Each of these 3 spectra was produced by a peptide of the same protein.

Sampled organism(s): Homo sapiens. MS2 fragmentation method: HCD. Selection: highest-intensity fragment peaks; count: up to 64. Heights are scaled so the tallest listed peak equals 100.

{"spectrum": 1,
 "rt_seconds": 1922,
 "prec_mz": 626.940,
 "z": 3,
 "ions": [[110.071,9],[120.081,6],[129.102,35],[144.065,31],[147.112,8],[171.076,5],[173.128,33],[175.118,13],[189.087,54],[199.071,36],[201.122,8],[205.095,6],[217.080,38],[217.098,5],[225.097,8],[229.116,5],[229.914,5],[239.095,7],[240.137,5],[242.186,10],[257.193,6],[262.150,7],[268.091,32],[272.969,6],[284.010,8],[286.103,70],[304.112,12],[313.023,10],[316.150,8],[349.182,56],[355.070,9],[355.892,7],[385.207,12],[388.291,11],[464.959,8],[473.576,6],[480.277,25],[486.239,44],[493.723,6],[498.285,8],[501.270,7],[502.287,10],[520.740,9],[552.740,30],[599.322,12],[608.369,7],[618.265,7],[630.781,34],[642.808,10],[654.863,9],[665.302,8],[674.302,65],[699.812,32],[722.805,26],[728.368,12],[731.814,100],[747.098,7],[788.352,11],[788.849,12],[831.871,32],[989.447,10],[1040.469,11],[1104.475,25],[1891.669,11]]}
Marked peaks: y1 +R (175.12) | y2 +S (262.15) | y3 +S (349.18) | y4 +H (486.24) | y5 +L (599.32) | y6 +E (728.37) | y8 +M(+15.99)N (989.45) | y9 +D (1104.48) | y9²⁺ (552.74) | y11²⁺ +GV (630.78) | y12²⁺ +S (674.30) | y13²⁺ +D (731.81) | y14²⁺ +L (788.35) | y15²⁺ +S (831.87) | b2 +DT (217.08) | b3 +S (304.11) | y9-CH4SO (1040.47) | y9-CH4SO²⁺ (520.74) | y12-H2O²⁺ (665.30) | y13-CH4SO²⁺ (699.81) | y13-H2O²⁺ (722.81) | b2-H2O (199.07) | b3-H2O (286.10) | a2 (189.09) | internal-SL-CO (173.13) | internal-SL (201.12) | internal-HS (225.10) | internal-LD (229.12) | internal-SLD (316.15) | Imm-H (110.07) | y14²⁺ M+1 (788.85)
Putative IDs:
1. DTSLDSGVDM(+15.99)NELHSSR (0.99)

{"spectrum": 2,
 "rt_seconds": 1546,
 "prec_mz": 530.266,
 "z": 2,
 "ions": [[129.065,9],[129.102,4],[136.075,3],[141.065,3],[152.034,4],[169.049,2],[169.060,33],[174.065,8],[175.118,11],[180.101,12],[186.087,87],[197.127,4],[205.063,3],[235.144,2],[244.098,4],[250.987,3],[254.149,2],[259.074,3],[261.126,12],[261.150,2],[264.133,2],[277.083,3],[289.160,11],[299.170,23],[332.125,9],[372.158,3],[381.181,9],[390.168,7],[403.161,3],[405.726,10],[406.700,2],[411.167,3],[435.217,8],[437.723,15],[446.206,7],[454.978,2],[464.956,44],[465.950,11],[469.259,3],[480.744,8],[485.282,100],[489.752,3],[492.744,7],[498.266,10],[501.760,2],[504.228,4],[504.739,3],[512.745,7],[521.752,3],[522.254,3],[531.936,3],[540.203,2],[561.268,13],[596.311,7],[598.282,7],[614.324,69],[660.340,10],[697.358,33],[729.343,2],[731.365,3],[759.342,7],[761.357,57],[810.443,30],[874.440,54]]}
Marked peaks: y1 +R (175.12) | y2 +N (289.16) | y4 +PV (485.28) | y5 +E (614.32) | y6 +M(+15.99) (761.36) | y6²⁺ (381.18) | y7 +L (874.44) | y7²⁺ (437.72) | y8²⁺ +Q (501.76) | b2 +GQ (186.09) | b3 +L (299.17) | b4 +M(+15.99) (446.21) | y5-H2O (596.31) | y6-CH4SO (697.36) | y7-CH4SO (810.44) | y7-CH4SO²⁺ (405.73) | y8-H2O²⁺ (492.74) | b2-NH3 (169.06) | precursor-CH4SO²⁺ (498.27) | precursor-NH3²⁺ (521.75) | internal-PV (197.13) | internal-M(+15.99)E-H2O (259.07) | internal-LM(+15.99) (261.13) | internal-M(+15.99)E (277.08) | internal-LM(+15.99)E-H2O (372.16) | internal-LM(+15.99)E (390.17) | precursor-NH3²⁺ M+1 (522.25)
Putative IDs:
1. GQLM(+15.99)EPVNR (0.99)

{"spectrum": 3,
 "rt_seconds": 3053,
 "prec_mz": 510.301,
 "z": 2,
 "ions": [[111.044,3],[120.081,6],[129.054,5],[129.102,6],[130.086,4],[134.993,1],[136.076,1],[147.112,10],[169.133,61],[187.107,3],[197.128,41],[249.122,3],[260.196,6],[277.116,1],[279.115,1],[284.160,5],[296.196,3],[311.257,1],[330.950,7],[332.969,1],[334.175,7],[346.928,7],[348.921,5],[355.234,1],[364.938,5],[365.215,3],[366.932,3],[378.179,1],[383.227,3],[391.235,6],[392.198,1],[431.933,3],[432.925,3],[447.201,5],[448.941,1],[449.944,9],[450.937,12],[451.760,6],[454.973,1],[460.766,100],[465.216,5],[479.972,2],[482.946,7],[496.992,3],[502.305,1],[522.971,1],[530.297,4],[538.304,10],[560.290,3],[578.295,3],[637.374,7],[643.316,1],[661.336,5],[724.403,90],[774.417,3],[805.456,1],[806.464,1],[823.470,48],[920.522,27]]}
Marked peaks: y1 +K (147.11) | y2 +L (260.20) | y3 +M (391.24) | y4 +F (538.30) | y5 +V (637.37) | y6 +S (724.40) | y7 +V (823.47) | y8 +P (920.52) | y8²⁺ (460.77) | b2 +VP (197.13) | b3 +V (296.20) | b4 +S (383.23) | y1-H2O (129.10) | y1-NH3 (130.09) | y7-H2O (805.46) | y8-H2O²⁺ (451.76) | b4-H2O (365.22) | a2 (169.13) | a4 (355.23) | internal-VS (187.11) | internal-FM (279.12) | internal-PVS (284.16) | internal-SVF (334.18) | internal-FML (392.20) | internal-SVFM (465.22) | internal-PVSVF (530.30) | internal-PVSVFM (661.34) | Imm-F (120.08)
Putative IDs:
1. VPVSVFMLK (0.99)

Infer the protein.
Protein FAM171B (FAM171B, Q6P995).

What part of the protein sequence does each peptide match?
VPVSVFMLK (78-86), GQLMEPVNR (571-579), DTSLDSGVDMNELHSSR (702-718).

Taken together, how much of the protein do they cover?
35 of its 826 residues (4%).